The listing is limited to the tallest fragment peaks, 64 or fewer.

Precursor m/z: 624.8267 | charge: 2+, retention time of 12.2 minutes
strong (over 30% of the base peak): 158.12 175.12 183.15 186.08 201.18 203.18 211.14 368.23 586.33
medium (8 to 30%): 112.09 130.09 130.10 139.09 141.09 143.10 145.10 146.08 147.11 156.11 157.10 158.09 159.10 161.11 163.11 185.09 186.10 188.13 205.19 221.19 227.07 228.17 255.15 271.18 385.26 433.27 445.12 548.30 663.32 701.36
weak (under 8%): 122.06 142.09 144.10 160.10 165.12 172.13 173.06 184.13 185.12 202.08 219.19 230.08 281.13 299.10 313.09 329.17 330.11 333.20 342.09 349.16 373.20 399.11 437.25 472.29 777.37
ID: [+304.2054]-QDDGGSPIR
Confidence in the match: very high
PTMs: an iTRAQ 8-plex tag on the N-terminus; Chemical formula: C44[13C]7H85N16[15N]O19; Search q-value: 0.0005; Source protein: Neural cell adhesion molecule 1 (Ncam1, P13596); Order not shown by the fragments: P7-I8
Assigned peaks: {"y1": 175.12, "y3-17": 368.23, "y6": 586.33, "y2-17": 271.18, "y1-17": 158.09, "y3": 385.26, "b1": 433.27, "imm. R-17": 112.09, "y7": 701.36, "b3": 663.32, "b2": 548.30, "b5": 777.37, "int(GGS)": 202.08, "y4": 472.29, "int(DGG)": 230.08}

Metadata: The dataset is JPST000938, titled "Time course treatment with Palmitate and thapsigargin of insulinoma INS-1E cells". Organism(s): Rattus rattus. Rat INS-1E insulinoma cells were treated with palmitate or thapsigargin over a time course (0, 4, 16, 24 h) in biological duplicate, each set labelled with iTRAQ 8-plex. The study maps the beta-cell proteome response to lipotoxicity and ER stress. The digesting enzyme was trypsin. Precursors were fragmented using HCD; instrument: LTQ Orbitrap Velos.